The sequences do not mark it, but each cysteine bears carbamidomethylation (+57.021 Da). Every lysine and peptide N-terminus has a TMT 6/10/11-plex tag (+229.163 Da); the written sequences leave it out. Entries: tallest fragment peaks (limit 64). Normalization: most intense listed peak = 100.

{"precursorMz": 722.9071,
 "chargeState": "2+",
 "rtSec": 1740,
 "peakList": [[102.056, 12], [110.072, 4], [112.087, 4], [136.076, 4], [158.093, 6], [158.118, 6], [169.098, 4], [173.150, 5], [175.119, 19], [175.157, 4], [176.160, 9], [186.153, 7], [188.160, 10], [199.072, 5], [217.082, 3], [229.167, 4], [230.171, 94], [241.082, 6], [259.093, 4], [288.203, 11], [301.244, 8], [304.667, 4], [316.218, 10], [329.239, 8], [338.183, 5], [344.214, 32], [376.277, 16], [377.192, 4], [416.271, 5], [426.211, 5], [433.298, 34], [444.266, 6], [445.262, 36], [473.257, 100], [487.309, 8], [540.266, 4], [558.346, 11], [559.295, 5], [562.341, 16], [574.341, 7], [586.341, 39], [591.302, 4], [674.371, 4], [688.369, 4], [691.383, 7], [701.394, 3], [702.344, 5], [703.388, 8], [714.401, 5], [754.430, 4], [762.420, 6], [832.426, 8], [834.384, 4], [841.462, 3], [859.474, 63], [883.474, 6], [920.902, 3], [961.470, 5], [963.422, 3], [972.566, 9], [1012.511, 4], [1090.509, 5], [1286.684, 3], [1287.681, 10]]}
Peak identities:
376.277: y1
433.298: y2
562.341: y3
691.383: y4
762.420: y5
859.474: y6
972.566: y7
344.214: b1
473.257: b2
586.341: b3
754.430: b5
883.474: b6
1012.511: b7
416.271: y2-NH3
841.462: y6-H2O
316.218: a1
445.262: a2
558.346: a3
714.401: precursor-NH3^2+
169.098: int PA
241.082: int EE-H2O
259.093: int EE
102.056: E immonium
230.171: intact tag
Possible sequences:
1) NELPAEEGK, 0.99
PTMs: only the fixed ones; Chemical formula: C57[13C]8H107N13[15N]2O21; Monoisotopic mass: 1443.7975 Da; Explained intensity: 69%; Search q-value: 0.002; Precursor neutral mass: 1443.800 Da; Order taken from the database: none

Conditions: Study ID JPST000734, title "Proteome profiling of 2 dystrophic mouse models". Taxon: Mus musculus. Experimental condition: strain: C57BL/6 background; material: tibialis anterior muscle; health: mixed: healthy and Duchenne muscular dystrophy models; multiplexed genotypes: wild type, mdx, mdx52 (3 mice each); fraction: IEF fraction 33. enzyme=trypsin. Mass spectrometer: Q Exactive. Fragmentation method: HCD.